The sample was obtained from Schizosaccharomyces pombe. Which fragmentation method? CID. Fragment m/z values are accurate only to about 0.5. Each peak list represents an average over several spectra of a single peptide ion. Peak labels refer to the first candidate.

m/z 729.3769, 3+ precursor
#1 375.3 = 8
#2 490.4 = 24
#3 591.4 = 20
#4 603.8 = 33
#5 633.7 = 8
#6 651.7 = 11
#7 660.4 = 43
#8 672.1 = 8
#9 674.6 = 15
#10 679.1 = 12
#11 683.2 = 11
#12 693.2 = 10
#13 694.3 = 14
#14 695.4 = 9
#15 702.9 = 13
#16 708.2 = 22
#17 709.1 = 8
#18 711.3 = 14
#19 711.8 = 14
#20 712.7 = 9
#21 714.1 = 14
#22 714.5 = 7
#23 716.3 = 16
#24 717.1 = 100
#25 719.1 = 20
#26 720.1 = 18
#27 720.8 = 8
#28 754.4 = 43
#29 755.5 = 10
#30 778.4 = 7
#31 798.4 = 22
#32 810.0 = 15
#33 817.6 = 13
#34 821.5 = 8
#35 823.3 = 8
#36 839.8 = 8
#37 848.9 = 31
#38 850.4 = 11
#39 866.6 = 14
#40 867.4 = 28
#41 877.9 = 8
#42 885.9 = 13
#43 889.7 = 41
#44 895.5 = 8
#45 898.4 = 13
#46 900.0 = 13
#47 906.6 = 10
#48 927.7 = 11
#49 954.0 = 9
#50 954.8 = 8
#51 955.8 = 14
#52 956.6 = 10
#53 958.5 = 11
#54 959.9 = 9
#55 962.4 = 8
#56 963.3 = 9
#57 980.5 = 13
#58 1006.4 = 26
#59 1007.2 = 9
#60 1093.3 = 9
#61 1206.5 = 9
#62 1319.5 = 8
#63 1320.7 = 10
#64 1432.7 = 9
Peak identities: 375.3 (y3), 591.4 (y5), 754.4 (y6), 867.4 (y7), 980.5 (y8), 711.8 (y12++), 889.7 (y16++), 1206.5 (b11), 603.8 (b11++), 660.4 (b12++), 1432.7 (b13), 717.1 (b13++), 798.4 (b14++), 848.9 (b15++), 906.6 (b16++), 490.4 (y4 or b9++), 850.4 (y7-NH3 or a8), 755.5 (y6 13C)
Peptide matches: {"FLM[Oxidation]ANGDLTNILIYTDVTR": 0.99}
Formula: C97H156N24O31S
Matched intensity: 47%
Backbone bonds with an ion: 8 of 18
Species: Schizosaccharomyces pombe
Order taken from the database: F1-M3, A4-D7, L8-I11, V17-R19